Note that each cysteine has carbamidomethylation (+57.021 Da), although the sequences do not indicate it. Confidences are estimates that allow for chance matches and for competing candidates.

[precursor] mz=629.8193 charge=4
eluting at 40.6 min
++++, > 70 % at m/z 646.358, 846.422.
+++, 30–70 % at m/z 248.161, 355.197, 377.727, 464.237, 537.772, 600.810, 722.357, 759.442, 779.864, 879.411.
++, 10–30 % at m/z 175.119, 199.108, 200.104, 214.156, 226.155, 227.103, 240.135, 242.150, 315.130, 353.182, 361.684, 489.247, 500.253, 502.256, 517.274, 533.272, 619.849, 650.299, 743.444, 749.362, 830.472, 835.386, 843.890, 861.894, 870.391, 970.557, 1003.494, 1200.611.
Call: KP[+15.9949]YQLIAQDNEPEKPVADSETK - 0.65
Precursor neutral mass: 2515.248 Da
Peak annotations: 199.108 = int(EP-CO), 200.104 = int(AQ), 214.156 = a2, 226.155 = int(KP), 227.103 = int(EP), 242.150 = b2, 248.161 = y2, 315.130 = int(AQD), 355.197 = int(PEK), 464.237 = y4, 533.272 = b4, 600.810 = y11^2+, 646.358 = b5, 650.299 = y6, 722.357 = y13^2+, 749.362 = y7, 759.442 = b6, 779.864 = y14^2+, 830.472 = b7, 835.386 = y15-NH3^2+, 843.890 = y15^2+, 846.422 = y8, 879.411 = y16^2+, 1200.611 = y11

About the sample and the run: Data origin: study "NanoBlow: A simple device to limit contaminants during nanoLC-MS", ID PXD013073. The sample was sourced from Mus musculus. Sample details: material: brain tryptic digest; dose: 100 ng peptide injected. Digestion was done with trypsin. Fragmentation by HCD; spectra measured on Q Exactive.